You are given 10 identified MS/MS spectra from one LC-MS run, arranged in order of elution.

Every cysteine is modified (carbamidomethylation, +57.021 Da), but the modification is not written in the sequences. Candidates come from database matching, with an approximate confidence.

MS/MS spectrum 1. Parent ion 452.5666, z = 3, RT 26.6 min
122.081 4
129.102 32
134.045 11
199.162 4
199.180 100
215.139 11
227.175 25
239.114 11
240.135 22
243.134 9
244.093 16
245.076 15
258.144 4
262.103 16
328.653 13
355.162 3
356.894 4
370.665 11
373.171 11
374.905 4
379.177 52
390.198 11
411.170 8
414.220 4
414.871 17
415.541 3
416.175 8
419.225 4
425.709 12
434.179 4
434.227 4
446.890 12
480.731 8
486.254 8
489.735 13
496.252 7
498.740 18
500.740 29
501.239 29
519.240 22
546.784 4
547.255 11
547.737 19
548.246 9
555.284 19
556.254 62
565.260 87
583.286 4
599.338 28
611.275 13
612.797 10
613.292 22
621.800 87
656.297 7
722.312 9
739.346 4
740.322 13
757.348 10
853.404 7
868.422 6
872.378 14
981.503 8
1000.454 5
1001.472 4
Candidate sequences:
1. LLEKDTHEKQD, 99%
Modified residues: none
Elemental formula: C57H94N16O22
Calculated mass: 1354.6729 Da
Intensity explained: 76%
Taxon: Homo sapiens
Peak identities: 134.045 y(1); 262.103 y(2); 390.198 y(3); 519.240 y(4); 656.297 y(5); 328.653 y(5)++; 757.348 y(6); 379.177 y(6)++; 872.378 y(7); 500.740 y(8)++; 565.260 y(9)++; 621.800 y(10)++; 414.871 y(10)+++; 227.175 b(2); 599.338 b(5); 419.225 b(7)++; 244.093 y(2)-H2O; 245.076 y(2)-NH3; 373.171 y(3)-NH3; 740.322 y(6)-NH3; 370.665 y(6)-NH3++; 556.254 y(9)-H2O++; 612.797 y(10)-H2O++; 613.292 y(10)-NH3++; 199.180 a(2); 446.890 p-NH3+++; 215.139 internal LE-CO; 239.114 internal TH; 240.135 internal EK-H2O; 243.134 internal LE; 258.144 internal EK; 486.254 internal LEKD; 496.252 internal THEK; 501.239 y(8)++ 13C

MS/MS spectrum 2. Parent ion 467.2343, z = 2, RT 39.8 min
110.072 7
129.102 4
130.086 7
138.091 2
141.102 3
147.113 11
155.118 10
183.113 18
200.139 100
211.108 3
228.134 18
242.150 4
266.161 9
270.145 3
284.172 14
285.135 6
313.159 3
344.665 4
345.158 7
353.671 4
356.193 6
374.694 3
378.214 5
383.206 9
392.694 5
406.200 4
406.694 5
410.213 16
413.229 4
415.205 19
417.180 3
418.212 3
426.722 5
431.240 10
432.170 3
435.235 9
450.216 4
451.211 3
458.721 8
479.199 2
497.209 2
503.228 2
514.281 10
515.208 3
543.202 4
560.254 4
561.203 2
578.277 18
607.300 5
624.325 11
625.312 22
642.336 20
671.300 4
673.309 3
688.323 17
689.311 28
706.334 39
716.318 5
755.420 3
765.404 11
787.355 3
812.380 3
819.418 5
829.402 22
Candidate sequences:
1. NLQM(ox)FHK, 99%
Modified residues: oxidation on M4
Elemental formula: C41H64N12O11S
Calculated mass: 932.4538 Da
Intensity explained: 63%
Taxon: Homo sapiens
Peak identities: 147.113 y(1); 284.172 y(2); 431.240 y(3); 578.277 y(4); 706.334 y(5); 353.671 y(5)++; 819.418 y(6); 410.213 y(6)++; 228.134 b(2); 356.193 b(3); 503.228 b(4); 787.355 b(6); 129.102 y(1)-H2O; 130.086 y(1)-NH3; 266.161 y(2)-H2O; 413.229 y(3)-H2O; 514.281 y(4)-CH4SO; 642.336 y(5)-CH4SO; 689.311 y(5)-NH3; 345.158 y(5)-NH3++; 755.420 y(6)-CH4SO; 378.214 y(6)-CH4SO++; 211.108 b(2)-NH3; 200.139 a(2); 435.235 p-CH4SO++; 458.721 p-NH3++; 242.150 internal LQ; 285.135 internal FH; 432.170 internal M(ox)FH; 110.072 immonium H

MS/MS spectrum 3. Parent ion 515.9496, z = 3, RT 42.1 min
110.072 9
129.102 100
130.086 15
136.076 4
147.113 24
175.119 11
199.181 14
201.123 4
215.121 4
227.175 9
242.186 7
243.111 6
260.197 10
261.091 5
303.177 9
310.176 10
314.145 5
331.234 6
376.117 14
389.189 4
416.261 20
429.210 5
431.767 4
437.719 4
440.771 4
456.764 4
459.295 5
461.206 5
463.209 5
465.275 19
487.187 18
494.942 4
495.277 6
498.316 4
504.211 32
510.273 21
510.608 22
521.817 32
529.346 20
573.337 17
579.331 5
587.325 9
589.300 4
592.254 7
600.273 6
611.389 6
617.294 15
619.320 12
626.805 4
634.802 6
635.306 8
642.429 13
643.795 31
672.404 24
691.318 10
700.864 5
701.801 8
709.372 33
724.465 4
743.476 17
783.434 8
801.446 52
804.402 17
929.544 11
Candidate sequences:
1. KMEDIKEVNQALK, 99%
Modified residues: none
Elemental formula: C66H116N18O22S
Calculated mass: 1544.8232 Da
Intensity explained: 65%
Taxon: Homo sapiens
Peak identities: 147.113 y(1); 260.197 y(2); 331.234 y(3); 459.295 y(4); 573.337 y(5); 672.404 y(6); 801.446 y(7); 929.544 y(8); 465.275 y(8)++; 521.817 y(9)++; 579.331 y(10)++; 709.372 y(12)++; 389.189 b(3); 504.211 b(4); 617.294 b(5); 437.719 b(7)++; 129.102 y(1)-H2O; 130.086 y(1)-NH3; 242.186 y(2)-H2O; 783.434 y(7)-H2O; 456.764 y(8)-NH3++; 700.864 y(12)-NH3++; 487.187 b(4)-NH3; 600.273 b(5)-NH3; 429.210 b(7)-NH3++; 635.306 b(11)-NH3++; 589.300 a(5); 510.273 p-NH3+++; 243.111 internal NQ; 261.091 internal ME; 314.145 internal NQA; 376.117 internal MED; 510.608 p-NH3+++ 13C

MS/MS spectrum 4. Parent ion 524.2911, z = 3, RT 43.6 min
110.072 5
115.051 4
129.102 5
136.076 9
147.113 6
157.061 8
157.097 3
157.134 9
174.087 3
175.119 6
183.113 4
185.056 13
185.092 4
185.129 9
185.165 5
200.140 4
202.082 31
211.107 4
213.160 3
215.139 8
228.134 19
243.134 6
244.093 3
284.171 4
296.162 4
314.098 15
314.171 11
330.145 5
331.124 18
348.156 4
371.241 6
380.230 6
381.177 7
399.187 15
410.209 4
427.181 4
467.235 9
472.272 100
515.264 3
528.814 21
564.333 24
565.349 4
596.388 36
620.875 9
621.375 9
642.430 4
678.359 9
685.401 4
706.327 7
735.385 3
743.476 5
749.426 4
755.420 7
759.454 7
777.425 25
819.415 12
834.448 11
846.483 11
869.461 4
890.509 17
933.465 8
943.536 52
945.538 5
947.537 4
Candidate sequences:
1. SNELALPSYPKPVR, 99%
Modified residues: none
Elemental formula: C71H115N19O21
Calculated mass: 1569.8515 Da
Intensity explained: 65%
Taxon: Homo sapiens
Peak identities: 175.119 y(1); 371.241 y(3); 596.388 y(5); 759.454 y(6); 380.230 y(6)++; 846.483 y(7); 943.536 y(8); 472.272 y(8)++; 528.814 y(9)++; 564.333 y(10)++; 620.875 y(11)++; 685.401 y(12)++; 202.082 b(2); 331.124 b(3); 185.056 b(2)-NH3; 314.098 b(3)-NH3; 427.181 b(4)-NH3; 174.087 a(2); 157.097 internal PS-CO; 157.134 internal LA-CO; 185.092 internal PS; 185.129 internal LA; 215.139 internal EL-CO; 243.134 internal EL; 244.093 internal NE; 296.162 internal ELA-H2O; 314.171 internal ELA; 330.145 internal PSY-H2O; 348.156 internal PSY; 136.076 immonium Y; 621.375 y(11)++ 13C

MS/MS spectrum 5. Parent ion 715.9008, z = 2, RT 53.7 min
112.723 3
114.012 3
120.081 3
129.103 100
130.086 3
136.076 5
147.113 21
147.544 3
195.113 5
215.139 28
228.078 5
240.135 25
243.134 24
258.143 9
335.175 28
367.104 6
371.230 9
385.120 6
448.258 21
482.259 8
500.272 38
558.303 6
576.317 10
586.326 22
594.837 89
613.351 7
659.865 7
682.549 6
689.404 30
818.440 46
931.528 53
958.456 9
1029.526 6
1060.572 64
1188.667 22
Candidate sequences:
1. LEKELELQIGMK, 99%
Modified residues: none
Elemental formula: C63H111N15O20S
Calculated mass: 1429.7851 Da
Intensity explained: 90%
Taxon: Homo sapiens
Peak identities: 147.113 y(1); 335.175 y(3); 448.258 y(4); 576.317 y(5); 689.404 y(6); 818.440 y(7); 931.528 y(8); 1060.572 y(9); 1188.667 y(10); 594.837 y(10)++; 243.134 b(2); 371.230 b(3); 500.272 b(4); 613.351 b(5); 129.103 y(1)-H2O; 130.086 y(1)-NH3; 586.326 y(10)-NH3++; 482.259 b(4)-H2O; 215.139 a(2); 240.135 internal EK-H2O; 258.143 internal EK

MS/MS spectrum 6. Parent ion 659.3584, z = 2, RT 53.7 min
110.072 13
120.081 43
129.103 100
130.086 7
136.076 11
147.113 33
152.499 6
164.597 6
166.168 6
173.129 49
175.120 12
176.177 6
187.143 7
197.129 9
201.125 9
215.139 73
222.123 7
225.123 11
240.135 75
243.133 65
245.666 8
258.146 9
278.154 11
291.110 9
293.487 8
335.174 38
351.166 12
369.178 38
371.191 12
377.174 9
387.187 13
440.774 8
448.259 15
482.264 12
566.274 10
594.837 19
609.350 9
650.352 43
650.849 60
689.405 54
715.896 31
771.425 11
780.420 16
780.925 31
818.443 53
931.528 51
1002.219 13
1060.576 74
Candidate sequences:
1. EKELELQIGMK, 99%
Modified residues: none
Elemental formula: C57H100N14O19S
Calculated mass: 1316.7010 Da
Intensity explained: 71%
Taxon: Homo sapiens
Peak identities: 147.113 y(1); 278.154 y(2); 335.174 y(3); 448.259 y(4); 689.405 y(6); 818.443 y(7); 931.528 y(8); 1060.576 y(9); 594.837 y(10)++; 258.146 b(2); 387.187 b(3); 129.103 y(1)-H2O; 130.086 y(1)-NH3; 240.135 b(2)-H2O; 369.178 b(3)-H2O; 482.264 b(4)-H2O; 650.352 p-H2O++; 650.849 p-NH3++; 215.139 internal EL-CO; 225.123 internal EL-H2O; 243.133 internal EL; 371.191 internal ELQ

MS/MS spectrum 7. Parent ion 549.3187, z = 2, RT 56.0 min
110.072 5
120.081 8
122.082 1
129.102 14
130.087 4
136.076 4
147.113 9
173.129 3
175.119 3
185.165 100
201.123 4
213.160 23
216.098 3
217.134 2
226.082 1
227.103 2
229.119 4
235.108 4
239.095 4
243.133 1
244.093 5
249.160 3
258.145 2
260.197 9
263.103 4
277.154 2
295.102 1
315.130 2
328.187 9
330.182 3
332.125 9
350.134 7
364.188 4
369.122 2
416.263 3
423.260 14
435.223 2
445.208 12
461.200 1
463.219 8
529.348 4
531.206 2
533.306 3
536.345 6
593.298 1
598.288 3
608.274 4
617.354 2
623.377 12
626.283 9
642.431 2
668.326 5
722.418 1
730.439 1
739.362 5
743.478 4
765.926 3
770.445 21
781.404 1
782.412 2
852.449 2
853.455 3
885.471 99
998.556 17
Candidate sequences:
1. VIDFSLYLK, 99%
Modified residues: none
Elemental formula: C54H84N10O14
Calculated mass: 1096.6168 Da
Intensity explained: 78%
Taxon: Homo sapiens
Peak identities: 147.113 y(1); 260.197 y(2); 423.260 y(3); 536.345 y(4); 623.377 y(5); 770.445 y(6); 885.471 y(7); 998.556 y(8); 213.160 b(2); 328.187 b(3); 129.102 y(1)-H2O; 130.087 y(1)-NH3; 185.165 a(2); 173.129 internal SL-CO; 201.123 internal SL; 229.119 internal ID; 235.108 internal FS; 249.160 internal LY-CO; 263.103 internal DF; 277.154 internal LY; 332.125 internal DFS-H2O; 350.134 internal DFS; 364.188 internal SLY; 463.219 internal IDFS; 120.081 immonium F; 136.076 immonium Y

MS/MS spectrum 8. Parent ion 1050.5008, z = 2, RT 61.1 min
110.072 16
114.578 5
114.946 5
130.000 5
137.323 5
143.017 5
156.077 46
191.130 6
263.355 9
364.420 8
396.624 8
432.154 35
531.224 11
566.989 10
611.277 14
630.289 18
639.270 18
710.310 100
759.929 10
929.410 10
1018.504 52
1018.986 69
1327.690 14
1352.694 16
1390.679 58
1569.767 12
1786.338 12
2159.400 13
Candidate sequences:
1. SLDADHAPLQQFFVVM(ox)EH, 90%
Modified residues: oxidation on M16
Elemental formula: C94H138N24O29S
Calculated mass: 2098.9782 Da
Intensity explained: 55%
Taxon: Homo sapiens
Peak identities: 156.077 y(1); 432.154 y(3); 531.224 y(4); 630.289 y(5); 1390.679 y(11); 639.270 b(6); 710.310 b(7); 1569.767 b(14); 611.277 a(6); 110.072 immonium H

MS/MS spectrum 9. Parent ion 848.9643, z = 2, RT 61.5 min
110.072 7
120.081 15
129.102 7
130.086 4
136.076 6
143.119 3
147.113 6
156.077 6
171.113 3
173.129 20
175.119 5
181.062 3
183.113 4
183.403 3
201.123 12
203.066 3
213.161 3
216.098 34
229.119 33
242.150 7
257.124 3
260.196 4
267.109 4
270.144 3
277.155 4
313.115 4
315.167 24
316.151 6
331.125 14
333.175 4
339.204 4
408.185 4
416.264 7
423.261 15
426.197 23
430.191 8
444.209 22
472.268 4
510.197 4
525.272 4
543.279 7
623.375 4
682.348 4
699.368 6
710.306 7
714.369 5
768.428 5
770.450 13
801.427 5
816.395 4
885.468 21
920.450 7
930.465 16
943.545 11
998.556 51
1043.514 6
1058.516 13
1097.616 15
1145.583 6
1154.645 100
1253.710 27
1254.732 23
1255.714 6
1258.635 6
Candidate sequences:
1. LDSQVGVIDFSLYLK, 99%
Modified residues: none
Elemental formula: C79H125N17O24
Calculated mass: 1695.9083 Da
Intensity explained: 70%
Taxon: Homo sapiens
Peak identities: 147.113 y(1); 260.196 y(2); 423.261 y(3); 623.375 y(5); 770.450 y(6); 885.468 y(7); 998.556 y(8); 1097.616 y(9); 1154.645 y(10); 1253.710 y(11); 229.119 b(2); 316.151 b(3); 444.209 b(4); 543.279 b(5); 699.368 b(7); 129.102 y(1)-H2O; 130.086 y(1)-NH3; 426.197 b(4)-H2O; 525.272 b(5)-H2O; 682.348 b(7)-NH3; 201.123 a(2); 203.066 internal DS; 213.161 internal VI; 216.098 internal SQ; 277.155 internal LY; 313.115 internal DSQ-H2O; 315.167 internal SQV; 331.125 internal DSQ; 430.191 internal DSQV; 120.081 immonium F; 136.076 immonium Y

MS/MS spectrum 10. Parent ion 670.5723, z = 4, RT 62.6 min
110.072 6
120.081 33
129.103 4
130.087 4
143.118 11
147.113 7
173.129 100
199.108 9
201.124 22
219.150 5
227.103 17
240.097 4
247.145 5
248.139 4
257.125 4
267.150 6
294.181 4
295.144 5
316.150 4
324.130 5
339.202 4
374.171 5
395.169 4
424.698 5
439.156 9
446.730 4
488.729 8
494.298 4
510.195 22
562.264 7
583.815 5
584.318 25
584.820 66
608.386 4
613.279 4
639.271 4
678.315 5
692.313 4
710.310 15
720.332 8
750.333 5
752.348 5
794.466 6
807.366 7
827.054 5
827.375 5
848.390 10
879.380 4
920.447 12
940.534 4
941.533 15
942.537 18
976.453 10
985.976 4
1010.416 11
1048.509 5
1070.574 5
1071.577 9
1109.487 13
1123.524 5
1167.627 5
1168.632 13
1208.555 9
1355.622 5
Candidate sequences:
1. SLDADHAPLQQFFVVMEHCLKHG, 90%
Modified residues: only the fixed ones
Elemental formula: C119H179N33O34S2
Calculated mass: 2678.2734 Da
Intensity explained: 36%
Taxon: Homo sapiens
Peak identities: 827.054 y(21)+++; 201.124 b(2); 316.150 b(3); 639.271 b(6); 710.310 b(7); 807.366 b(8); 920.447 b(9); 1048.509 b(10); 173.129 a(2); 324.130 internal ADH; 339.202 internal PLQ; 395.169 internal ADHA; 439.156 internal DADH; 110.072 immonium H; 120.081 immonium F

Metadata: Taxon: Homo sapiens. Fragmentation: HCD.